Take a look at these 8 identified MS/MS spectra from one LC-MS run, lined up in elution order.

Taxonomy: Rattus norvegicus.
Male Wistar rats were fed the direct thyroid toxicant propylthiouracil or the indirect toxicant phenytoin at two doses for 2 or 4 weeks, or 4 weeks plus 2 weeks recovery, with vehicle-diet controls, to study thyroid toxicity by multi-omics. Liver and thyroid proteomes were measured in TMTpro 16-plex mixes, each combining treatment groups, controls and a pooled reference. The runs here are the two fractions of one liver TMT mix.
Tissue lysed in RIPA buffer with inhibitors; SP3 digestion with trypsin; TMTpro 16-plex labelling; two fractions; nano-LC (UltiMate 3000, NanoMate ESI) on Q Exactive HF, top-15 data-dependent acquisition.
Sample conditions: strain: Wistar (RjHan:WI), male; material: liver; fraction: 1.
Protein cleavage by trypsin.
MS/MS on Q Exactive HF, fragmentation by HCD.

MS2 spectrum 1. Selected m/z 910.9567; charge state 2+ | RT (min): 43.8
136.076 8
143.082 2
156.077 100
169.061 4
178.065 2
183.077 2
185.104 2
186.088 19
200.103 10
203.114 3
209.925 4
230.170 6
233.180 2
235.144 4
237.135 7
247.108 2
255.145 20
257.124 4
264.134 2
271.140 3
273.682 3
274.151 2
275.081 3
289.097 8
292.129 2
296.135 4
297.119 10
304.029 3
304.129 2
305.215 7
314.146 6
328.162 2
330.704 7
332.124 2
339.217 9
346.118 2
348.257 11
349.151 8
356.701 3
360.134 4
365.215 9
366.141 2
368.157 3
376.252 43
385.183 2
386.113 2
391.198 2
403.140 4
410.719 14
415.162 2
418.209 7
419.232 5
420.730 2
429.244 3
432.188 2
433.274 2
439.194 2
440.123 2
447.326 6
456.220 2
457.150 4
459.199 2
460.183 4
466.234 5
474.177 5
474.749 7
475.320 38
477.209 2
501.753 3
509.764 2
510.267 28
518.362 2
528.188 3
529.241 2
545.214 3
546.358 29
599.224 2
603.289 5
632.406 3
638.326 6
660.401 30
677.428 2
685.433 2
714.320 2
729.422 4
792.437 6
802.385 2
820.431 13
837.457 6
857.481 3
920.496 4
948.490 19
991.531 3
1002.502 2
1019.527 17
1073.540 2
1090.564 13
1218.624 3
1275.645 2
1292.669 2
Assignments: 156.077 y1, 255.145 y2, 418.209 y3, 603.289 y5, 802.385 y7, 376.252 b1, 475.320 b2, 546.358 b3, 660.401 b4, 820.431 b5, 948.490 b6, 1019.527 b7, 1090.564 b8, 1218.624 b9, 1275.645 b10, 237.135 y2-H2O, 529.241 y4-NH3, 714.320 y6-NH3, 1002.502 b7-NH3, 1073.540 b8-NH3, 348.257 a1, 447.326 a2, 518.362 a3, 632.406 a4, 792.437 a5, 920.496 a6, 991.531 a7, 143.082 internal-AA, 186.088 internal-AN, 200.103 internal-QA, 257.124 internal-AQG, 264.134 internal-QY-CO, 271.140 internal-QAA, 275.081 internal-NC[+57.0215], 289.097 internal-C[+57.0215]Q, 292.129 internal-QY, 314.146 internal-QGQ, 328.162 internal-AAQG, 346.118 internal-ANC[+57.0215], 349.151 internal-GQY, 360.134 internal-C[+57.0215]QA, 385.183 internal-AQGQ, 391.198 internal-QYV, 403.140 internal-NC[+57.0215]Q, 474.177 internal-ANC[+57.0215]Q, 477.209 internal-QGQY, 136.076 imm. Y, 305.215 tag ion
Likeliest peptide: [+304.2071]-AVANC[+57.0215]QAAQGQYVH, almost certain
Mods: a TMTpro tag on the N-terminus and carbamidomethylation on C5
Source protein: Fructose-bisphosphate aldolase B (Aldob, P00884)
Position in protein: 332-345
Precursor neutral mass: 1819.899 Da

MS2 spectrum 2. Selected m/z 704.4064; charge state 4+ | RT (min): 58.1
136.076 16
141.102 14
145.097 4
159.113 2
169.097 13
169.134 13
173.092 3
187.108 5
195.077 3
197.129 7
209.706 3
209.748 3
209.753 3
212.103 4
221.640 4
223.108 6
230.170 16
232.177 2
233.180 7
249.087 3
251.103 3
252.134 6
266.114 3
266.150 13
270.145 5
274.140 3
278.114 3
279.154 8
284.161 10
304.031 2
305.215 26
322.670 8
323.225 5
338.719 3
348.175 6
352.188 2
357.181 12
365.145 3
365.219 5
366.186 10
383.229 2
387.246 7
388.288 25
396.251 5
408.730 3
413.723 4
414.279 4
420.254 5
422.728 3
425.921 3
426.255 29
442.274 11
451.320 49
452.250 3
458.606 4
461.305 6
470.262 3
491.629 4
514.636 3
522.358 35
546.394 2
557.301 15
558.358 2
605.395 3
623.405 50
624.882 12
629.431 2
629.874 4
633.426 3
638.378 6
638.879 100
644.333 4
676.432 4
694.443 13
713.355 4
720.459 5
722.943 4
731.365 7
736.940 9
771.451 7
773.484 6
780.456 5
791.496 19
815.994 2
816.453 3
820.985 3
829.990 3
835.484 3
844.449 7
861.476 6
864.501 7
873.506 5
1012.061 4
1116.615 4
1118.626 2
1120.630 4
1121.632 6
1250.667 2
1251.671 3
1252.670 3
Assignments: 451.320 y1, 522.358 y2, 623.405 y3, 694.443 y4, 791.496 y5, 396.251 y5²⁺, 442.274 b1, 221.640 b1²⁺, 557.301 b2, 279.154 b2²⁺, 644.333 b3, 322.670 b3²⁺, 731.365 b4, 366.186 b4²⁺, 844.449 b5, 422.728 b5²⁺, 638.879 b6²⁺, 426.255 b6³⁺, 458.606 b7³⁺, 736.940 b8²⁺, 491.629 b8³⁺, 780.456 b9²⁺, 829.990 b10²⁺, 873.506 b11²⁺, 1012.061 b13²⁺, 605.395 y3-H2O, 676.432 y4-H2O, 338.719 y4-H2O²⁺, 773.484 y5-H2O, 387.246 y5-H2O²⁺, 713.355 b4-H2O, 357.181 b4-H2O²⁺, 413.723 b5-H2O²⁺, 629.874 b6-H2O²⁺, 771.451 b9-H2O²⁺, 820.985 b10-H2O²⁺, 864.501 b11-H2O²⁺, 414.279 a1, 816.453 a5, 141.102 internal-PA-CO, 145.097 internal-AT-CO, 159.113 internal-VS-CO, 169.097 internal-PA, 169.134 internal-PV-CO, 173.092 internal-AT, 187.108 internal-VS, 197.129 internal-PV, 212.103 internal-NP, 223.108 internal-SY-CO, 251.103 internal-SY, 252.134 internal-PAT-H2O, 266.150 internal-PVS-H2O, 270.145 internal-PAT, 274.140 internal-SVS, 278.114 internal-YN, 284.161 internal-PVS, 365.145 internal-SYN, 383.229 internal-PVSV, 470.262 internal-PVSVS, 546.394 internal-LK[+304.2071], 629.431 internal-K[+304.2071]PV, 633.426 internal-SLK[+304.2071], 720.459 internal-SSLK[+304.2071], 136.076 imm. Y, 305.215 tag ion
Likeliest peptide: [+304.2071]-HDSSLK[+304.2071]PVSVSYNPATAK[+304.2071] picked at isotope +1, almost certain
Mods: a TMTpro tag on the N-terminus, a TMTpro tag on K6 and a TMTpro tag on K18
Source protein: Carbonic anhydrase 1 (Ca1, B0BNN3)
Position in protein: 41-58
Precursor neutral mass: 2813.596 Da (M+1 peak)

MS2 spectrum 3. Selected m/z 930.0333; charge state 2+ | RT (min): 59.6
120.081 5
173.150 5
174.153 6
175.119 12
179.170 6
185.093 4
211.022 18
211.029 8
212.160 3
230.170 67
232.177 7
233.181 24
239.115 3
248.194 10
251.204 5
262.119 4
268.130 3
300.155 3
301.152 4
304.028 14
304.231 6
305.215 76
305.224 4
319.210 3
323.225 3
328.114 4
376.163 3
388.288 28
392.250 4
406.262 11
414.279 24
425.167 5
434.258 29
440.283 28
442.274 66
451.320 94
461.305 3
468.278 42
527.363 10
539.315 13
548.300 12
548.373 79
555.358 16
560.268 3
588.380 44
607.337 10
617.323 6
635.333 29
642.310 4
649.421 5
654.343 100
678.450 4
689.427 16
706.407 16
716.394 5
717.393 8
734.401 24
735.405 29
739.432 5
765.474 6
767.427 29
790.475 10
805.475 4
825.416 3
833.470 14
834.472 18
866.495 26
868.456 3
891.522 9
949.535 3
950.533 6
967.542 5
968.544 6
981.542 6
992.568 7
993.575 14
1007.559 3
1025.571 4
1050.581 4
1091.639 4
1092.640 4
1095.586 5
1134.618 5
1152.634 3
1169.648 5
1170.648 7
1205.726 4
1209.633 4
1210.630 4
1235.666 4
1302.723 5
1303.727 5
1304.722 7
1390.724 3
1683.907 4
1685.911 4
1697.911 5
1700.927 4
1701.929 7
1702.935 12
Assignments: 451.320 y1, 588.380 y2, 689.427 y3, 790.475 y4, 891.522 y5, 992.568 y6, 1091.639 y7, 468.278 b1, 539.315 b2, 654.343 b3, 767.427 b4, 866.495 b5, 967.542 b6, 1169.648 b8, 1302.723 y9-NH3, 949.535 b6-H2O, 1050.581 b7-H2O, 440.283 a1, 739.432 a4, 300.155 internal-ADI, 305.215 tag ion, 950.533 b6-H2O M+1, 968.544 b6 M+1, 993.575 y6 M+1, 1092.640 y7 M+1, 1170.648 b8 M+1, 1303.727 y9-NH3 M+1, 1304.722 y9-NH3 M+2
Likeliest peptide: [+304.2071]-YADIVTTTTHK[+304.2071] picked at isotope +1, almost certain
Mods: a TMTpro tag on the N-terminus and a TMTpro tag on K11
Source protein: Serine hydroxymethyltransferase (Shmt2, A6HQW0)
Position in protein: 270-280
Precursor neutral mass: 1858.052 Da (M+1 peak)

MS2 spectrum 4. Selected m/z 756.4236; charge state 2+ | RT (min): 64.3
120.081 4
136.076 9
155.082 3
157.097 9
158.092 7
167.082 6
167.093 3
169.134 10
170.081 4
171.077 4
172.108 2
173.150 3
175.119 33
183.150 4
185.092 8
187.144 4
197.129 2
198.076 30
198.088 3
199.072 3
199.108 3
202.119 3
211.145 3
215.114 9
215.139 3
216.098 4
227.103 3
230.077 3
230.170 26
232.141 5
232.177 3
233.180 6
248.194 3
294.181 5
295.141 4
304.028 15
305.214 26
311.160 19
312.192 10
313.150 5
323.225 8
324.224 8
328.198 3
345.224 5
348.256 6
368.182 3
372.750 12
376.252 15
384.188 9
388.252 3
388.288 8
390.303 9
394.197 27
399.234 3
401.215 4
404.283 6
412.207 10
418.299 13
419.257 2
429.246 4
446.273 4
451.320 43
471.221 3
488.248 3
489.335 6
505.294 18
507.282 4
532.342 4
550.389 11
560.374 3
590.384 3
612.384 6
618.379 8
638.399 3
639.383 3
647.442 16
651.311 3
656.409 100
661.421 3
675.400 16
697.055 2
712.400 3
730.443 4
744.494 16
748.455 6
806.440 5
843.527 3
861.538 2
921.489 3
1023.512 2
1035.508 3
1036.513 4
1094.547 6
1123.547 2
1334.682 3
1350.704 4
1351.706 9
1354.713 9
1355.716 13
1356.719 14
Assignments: 175.119 y1, 401.215 y3, 488.248 y4, 651.311 y5, 1023.512 y9, 1094.547 y10, 418.299 b1, 489.335 b2, 560.374 b3, 661.421 b4, 748.455 b5, 861.538 b6, 158.092 y1-NH3, 384.188 y3-NH3, 471.221 y4-NH3, 730.443 b5-H2O, 843.527 b6-H2O, 390.303 a1, 136.076 imm. Y, 305.214 tag ion
Likeliest peptide: [+304.2071]-IAATSLYSPER, almost certain
Mods: a TMTpro tag on the N-terminus
Source protein: D-beta-hydroxybutyrate dehydrogenase, mitochondrial (Bdh1, P29147)
Position in protein: 242-252
Precursor neutral mass: 1510.833 Da

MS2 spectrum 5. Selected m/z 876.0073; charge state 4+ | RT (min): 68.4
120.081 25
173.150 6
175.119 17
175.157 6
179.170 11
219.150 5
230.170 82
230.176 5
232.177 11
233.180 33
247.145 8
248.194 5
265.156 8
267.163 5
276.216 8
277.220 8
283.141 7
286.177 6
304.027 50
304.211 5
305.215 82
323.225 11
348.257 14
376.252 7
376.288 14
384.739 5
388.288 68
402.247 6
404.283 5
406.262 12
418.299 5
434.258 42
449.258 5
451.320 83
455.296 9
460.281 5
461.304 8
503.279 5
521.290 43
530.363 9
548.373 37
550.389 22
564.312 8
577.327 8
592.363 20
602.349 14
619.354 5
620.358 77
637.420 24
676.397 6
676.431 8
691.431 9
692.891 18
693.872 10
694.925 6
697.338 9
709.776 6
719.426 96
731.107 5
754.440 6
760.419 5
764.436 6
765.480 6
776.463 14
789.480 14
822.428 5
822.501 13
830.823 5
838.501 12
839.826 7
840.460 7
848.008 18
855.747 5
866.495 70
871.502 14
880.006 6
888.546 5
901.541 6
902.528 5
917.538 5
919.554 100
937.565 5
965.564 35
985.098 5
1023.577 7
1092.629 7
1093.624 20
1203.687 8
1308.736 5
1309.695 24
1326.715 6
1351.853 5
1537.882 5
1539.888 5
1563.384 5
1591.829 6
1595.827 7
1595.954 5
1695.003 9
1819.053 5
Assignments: 451.320 y1, 550.389 y2, 637.420 y3, 765.480 y4, 822.501 y5, 919.554 y6, 460.281 y6²⁺, 1351.853 y7, 676.431 y7²⁺, 880.006 y10²⁺, 731.107 y11³⁺, 434.258 b1, 521.290 b2, 620.358 b3, 719.426 b4, 866.495 b5, 965.564 b6, 1093.624 b7, 1309.695 b9, 871.502 b10²⁺, 901.541 y6-H2O, 902.528 y6-NH3, 1695.003 y10-CH4SO, 848.008 y10-CH4SO²⁺, 503.279 b2-H2O, 602.349 b3-H2O, 406.262 a1, 592.363 a3, 691.431 a4, 838.501 a5, 937.565 a6, 219.150 internal-VF-CO, 247.145 internal-VF, 283.141 internal-PGQ, 286.177 internal-SVV, 530.363 internal-K[+304.2071]P, 840.460 internal-K[+304.2071]PM[+15.9949]Y, 120.081 imm. F, 305.215 tag ion
Likeliest peptide: [+304.2071]-ESVVFVQTDK[+304.2071]PM[+15.9949]YK[+304.2071]PGQSVK[+304.2071] picked at isotope +1, almost certain
Mods: a TMTpro tag on the N-terminus, a TMTpro tag on K10, oxidation on M12, a TMTpro tag on K14 and a TMTpro tag on K20
Precursor neutral mass: 3500.000 Da (M+1 peak)

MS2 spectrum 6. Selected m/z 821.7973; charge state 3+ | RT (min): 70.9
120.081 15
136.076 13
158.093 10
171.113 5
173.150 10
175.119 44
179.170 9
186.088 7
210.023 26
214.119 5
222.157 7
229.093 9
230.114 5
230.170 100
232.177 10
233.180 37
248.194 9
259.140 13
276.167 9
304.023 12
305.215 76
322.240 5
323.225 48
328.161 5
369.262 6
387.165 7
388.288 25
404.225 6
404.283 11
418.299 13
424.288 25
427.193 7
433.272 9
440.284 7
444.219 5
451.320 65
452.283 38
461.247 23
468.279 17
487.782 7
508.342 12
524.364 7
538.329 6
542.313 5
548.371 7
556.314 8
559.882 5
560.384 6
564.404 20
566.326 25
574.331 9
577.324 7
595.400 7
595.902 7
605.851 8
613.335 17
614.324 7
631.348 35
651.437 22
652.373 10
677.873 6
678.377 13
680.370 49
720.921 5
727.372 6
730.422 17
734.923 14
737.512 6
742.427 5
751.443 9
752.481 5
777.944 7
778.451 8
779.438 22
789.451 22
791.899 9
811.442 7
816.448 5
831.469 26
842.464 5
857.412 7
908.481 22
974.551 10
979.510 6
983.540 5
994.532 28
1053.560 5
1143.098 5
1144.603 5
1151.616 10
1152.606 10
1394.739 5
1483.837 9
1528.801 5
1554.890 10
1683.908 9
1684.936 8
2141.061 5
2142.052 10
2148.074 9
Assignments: 175.119 y1, 276.167 y2, 404.225 y3, 461.247 y4, 574.331 y5, 631.348 y6, 730.422 y7, 831.469 y8, 994.532 y9, 742.427 y11²⁺, 1554.890 y12, 777.944 y12²⁺, 842.464 y13²⁺, 452.283 b1, 566.326 b2, 680.370 b3, 779.438 b4, 908.481 b5, 979.510 b6, 734.923 b8²⁺, 816.448 b9²⁺, 158.093 y1-NH3, 259.140 y2-NH3, 444.219 y4-NH3, 613.335 y6-H2O, 614.324 y6-NH3, 424.288 a1, 538.329 a2, 652.373 a3, 751.443 a4, 328.161 internal-NNV, 120.081 imm. F, 136.076 imm. Y, 305.215 tag ion, 778.451 y12²⁺ M+1
Likeliest peptide: [+304.2071]-FNNVEAGK[+304.2071]YTVGLGQTR picked at isotope +1, almost certain
Mods: a TMTpro tag on the N-terminus and a TMTpro tag on K8
Source protein: Hydroxymethylglutaryl-CoA synthase, mitochondrial (Hmgcs2, P22791)
Position in protein: 76-92
Precursor neutral mass: 2462.370 Da (M+1 peak)

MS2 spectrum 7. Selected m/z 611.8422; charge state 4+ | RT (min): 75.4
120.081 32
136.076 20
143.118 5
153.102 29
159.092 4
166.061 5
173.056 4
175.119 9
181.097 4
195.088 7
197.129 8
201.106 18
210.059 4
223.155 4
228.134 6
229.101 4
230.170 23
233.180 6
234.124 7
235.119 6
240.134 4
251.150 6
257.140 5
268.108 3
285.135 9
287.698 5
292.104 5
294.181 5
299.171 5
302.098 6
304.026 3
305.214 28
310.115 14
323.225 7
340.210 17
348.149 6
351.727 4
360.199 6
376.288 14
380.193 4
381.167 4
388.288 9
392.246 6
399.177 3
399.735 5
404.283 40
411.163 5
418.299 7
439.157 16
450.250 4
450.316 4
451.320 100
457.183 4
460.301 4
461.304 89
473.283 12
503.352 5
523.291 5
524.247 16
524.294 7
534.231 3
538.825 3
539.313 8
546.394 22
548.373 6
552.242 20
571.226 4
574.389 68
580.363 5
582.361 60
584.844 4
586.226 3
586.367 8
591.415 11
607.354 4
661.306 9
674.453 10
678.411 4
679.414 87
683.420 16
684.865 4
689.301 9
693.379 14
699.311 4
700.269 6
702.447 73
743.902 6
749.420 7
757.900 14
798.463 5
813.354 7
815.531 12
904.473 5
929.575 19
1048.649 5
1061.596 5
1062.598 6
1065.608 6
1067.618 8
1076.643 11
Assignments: 451.320 y1, 582.361 y2, 679.414 y3, 340.210 y3²⁺, 404.283 b1, 461.304 b2, 574.389 b3, 702.447 b4, 815.531 b5, 929.575 b6, 1076.643 b7, 607.354 b8²⁺, 693.379 b10²⁺, 757.900 b11²⁺, 798.463 y4-H2O, 684.865 b10-NH3²⁺, 376.288 a1, 546.394 a3, 674.453 a4, 1048.649 a7, 173.056 internal-GD, 195.088 internal-HG, 201.106 internal-PM-CO, 223.155 internal-LH-CO, 228.134 internal-IN, 229.101 internal-PM, 235.119 internal-HP, 251.150 internal-LH, 257.140 internal-FH-CO, 285.135 internal-FH, 299.171 internal-GLQ, 302.098 internal-GDE, 310.115 internal-HGD, 380.193 internal-ELH, 399.177 internal-NFH, 439.157 internal-HGDE, 457.183 internal-FHGD, 120.081 imm. F, 305.214 tag ion
Likeliest peptide: [+304.2071]-VGLQINFHGDELHPMK[+304.2071] picked at isotope +1, almost certain
Mods: a TMTpro tag on the N-terminus and a TMTpro tag on K16
Precursor neutral mass: 2443.340 Da (M+1 peak)

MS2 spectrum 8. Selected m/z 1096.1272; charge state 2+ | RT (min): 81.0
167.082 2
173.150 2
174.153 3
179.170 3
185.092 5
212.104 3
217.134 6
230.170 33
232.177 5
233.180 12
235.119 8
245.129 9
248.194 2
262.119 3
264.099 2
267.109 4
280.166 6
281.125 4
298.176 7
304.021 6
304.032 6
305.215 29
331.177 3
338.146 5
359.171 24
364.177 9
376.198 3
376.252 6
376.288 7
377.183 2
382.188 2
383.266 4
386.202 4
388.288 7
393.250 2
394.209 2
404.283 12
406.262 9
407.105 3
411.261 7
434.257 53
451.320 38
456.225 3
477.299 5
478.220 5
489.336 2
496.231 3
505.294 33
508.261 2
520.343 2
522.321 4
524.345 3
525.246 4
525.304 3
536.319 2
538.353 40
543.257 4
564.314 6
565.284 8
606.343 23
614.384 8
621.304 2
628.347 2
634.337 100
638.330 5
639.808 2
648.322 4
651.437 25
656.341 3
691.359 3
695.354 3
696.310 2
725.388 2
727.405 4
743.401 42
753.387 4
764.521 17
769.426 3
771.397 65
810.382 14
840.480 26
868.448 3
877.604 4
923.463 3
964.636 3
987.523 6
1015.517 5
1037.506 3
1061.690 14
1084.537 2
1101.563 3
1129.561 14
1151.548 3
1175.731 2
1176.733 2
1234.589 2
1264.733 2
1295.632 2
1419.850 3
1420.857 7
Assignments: 451.320 y1, 538.353 y2, 651.437 y3, 764.521 y4, 877.604 y5, 964.636 y6, 1061.690 y7, 1175.731 y8, 1419.850 y10, 434.257 b1, 505.294 b2, 634.337 b3, 771.397 b4, 868.448 b5, 1015.517 b6, 1129.561 b7, 565.284 b7²⁺, 520.343 y2-H2O, 753.387 b4-H2O, 1295.632 b9-H2O, 648.322 b9-H2O²⁺, 406.262 a1, 477.299 a2, 606.343 a3, 743.401 a4, 987.523 a6, 1101.563 a7, 167.082 internal-PS-H2O, 185.092 internal-PS, 212.104 internal-NP, 217.134 internal-PF-CO, 235.119 internal-HP, 245.129 internal-PF, 262.119 internal-FN, 267.109 internal-EH, 280.166 internal-PSI-H2O, 298.176 internal-PSI, 338.146 internal-AEH, 359.171 internal-PFN, 382.188 internal-HPF, 411.261 internal-PSIL, 456.225 internal-PFNP, 496.231 internal-HPFN, 524.345 internal-PSILL, 543.257 internal-PFNPS, 656.341 internal-PFNPSI, 305.215 tag ion, 1176.733 y8 M+1, 1420.857 y10 M+1
Likeliest peptide: [+304.2071]-EAEHPFNPSILLSK[+304.2071] picked at isotope +1, almost certain
Mods: a TMTpro tag on the N-terminus and a TMTpro tag on K14
Source protein: Cytochrome P450 2D26 (Cyp2d26, P10634)
Position in protein: 170-183
Precursor neutral mass: 2190.240 Da (M+1 peak)